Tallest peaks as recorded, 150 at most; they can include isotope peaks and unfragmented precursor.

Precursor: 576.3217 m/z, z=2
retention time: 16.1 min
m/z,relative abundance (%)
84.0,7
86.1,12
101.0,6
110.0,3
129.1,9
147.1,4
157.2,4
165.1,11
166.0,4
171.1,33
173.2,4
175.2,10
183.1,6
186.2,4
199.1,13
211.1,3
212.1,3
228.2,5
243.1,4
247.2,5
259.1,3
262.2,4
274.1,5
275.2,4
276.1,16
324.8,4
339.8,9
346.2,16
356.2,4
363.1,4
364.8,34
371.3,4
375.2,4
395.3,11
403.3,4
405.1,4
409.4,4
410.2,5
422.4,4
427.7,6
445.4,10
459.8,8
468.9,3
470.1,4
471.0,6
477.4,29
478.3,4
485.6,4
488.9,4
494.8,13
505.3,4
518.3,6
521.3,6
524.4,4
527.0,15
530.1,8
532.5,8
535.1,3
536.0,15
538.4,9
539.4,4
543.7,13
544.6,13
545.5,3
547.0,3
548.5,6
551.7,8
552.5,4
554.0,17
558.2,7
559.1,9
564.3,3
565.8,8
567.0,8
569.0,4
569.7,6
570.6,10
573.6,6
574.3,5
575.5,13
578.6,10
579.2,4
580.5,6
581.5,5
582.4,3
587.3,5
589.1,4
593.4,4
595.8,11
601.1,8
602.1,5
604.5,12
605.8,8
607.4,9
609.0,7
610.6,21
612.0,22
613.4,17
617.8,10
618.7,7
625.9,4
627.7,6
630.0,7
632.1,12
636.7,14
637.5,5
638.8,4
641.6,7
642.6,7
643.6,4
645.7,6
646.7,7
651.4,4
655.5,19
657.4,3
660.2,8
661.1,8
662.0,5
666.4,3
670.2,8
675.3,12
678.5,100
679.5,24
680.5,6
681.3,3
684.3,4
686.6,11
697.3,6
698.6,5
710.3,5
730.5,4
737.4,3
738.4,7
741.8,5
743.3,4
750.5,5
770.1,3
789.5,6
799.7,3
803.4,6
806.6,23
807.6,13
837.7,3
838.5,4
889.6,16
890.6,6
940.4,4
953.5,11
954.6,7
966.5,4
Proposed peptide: VVM[Oxidation]QPGHIVR
Confidence: secure, 99%
Formula: C50H86N16O13S
Calculated monoisotopic mass: 1150.6281 Da
Precursor mass error: +0.6 ppm
Explained intensity: 26%
Bonds covered: 6 of 9
Protein: Arginyl-tRNA synthetase (TGME49_270690, S8GIW4)
Location: 538-547
Stretches of unproven order: P5-G6, H7-V9
Ions assigned:
- 175.2: y1
- 524.4: y4
- 678.5: y6
- 339.8: y6²⁺
- 806.6: y7
- 953.5: y8
- 477.4: y8²⁺
- 527.0: y9²⁺
- 199.1: b2
- 346.2: b3
- 171.1: a2
- 86.1: immonium L/I
- 679.5: y6 13C
- 807.6: y7 13C
- 954.6: y8 13C

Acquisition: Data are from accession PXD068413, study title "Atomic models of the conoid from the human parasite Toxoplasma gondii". The sample is from Toxoplasma gondii. Protease for the digest: trypsin. For these measurements the instrument was Orbitrap Eclipse. MS2 resolution: low (0.5 m/z tolerance).